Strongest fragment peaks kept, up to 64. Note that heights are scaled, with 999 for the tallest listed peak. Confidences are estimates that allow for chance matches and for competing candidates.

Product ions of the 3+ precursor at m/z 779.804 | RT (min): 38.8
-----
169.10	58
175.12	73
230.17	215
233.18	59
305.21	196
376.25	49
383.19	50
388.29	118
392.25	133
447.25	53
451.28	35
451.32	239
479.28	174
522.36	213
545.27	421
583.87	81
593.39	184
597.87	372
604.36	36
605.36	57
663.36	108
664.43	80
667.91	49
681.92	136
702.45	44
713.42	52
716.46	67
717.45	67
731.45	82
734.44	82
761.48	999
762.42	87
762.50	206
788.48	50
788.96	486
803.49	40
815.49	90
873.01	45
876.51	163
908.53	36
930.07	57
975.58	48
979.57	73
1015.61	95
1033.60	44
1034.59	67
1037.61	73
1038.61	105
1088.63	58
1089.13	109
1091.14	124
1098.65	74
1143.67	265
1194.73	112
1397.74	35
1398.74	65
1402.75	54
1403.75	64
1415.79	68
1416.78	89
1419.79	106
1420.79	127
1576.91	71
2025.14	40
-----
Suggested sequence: [+304.2071]-SSPSVK[+304.2071]PAVDPAAAK[+304.2071] - very high, 99%
Modifications: a TMTpro tag on the N-terminus, a TMTpro tag on K6 and a TMTpro tag on K15; Monoisotopic mass: 2336.3885 Da; Matched intensity: 57%; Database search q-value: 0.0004; Taxon: Homo sapiens; Measured neutral mass: 2336.390 Da; Order taken from the database: P3-S4, P7-A8
Identified fragments:
ion	m/z
int PA	169.10
whole tag	305.21
int PAVD	383.19
b1	392.25
a2	451.28
y1	451.32
b2	479.28
y2	522.36
y3	593.39
b6^2	597.87
b4	663.36
y4	664.43
b8^2	681.92
int PSVK[+304.2071]	716.46
b9^2	731.45
y5	761.48
y10^2	788.48
b10^2	788.96
b12^2	873.01
y6	876.51
b13^2	908.53
y13^2	930.07
y7	975.58
y9	1143.67
b6	1194.73
b10	1576.91

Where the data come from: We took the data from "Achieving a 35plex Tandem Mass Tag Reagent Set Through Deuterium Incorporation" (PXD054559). The biological material was derived from Homo sapiens. Sample conditions: material: cells. Proteins were subjected to digestion with trypsin. The spectra were recorded with HCD fragmentation.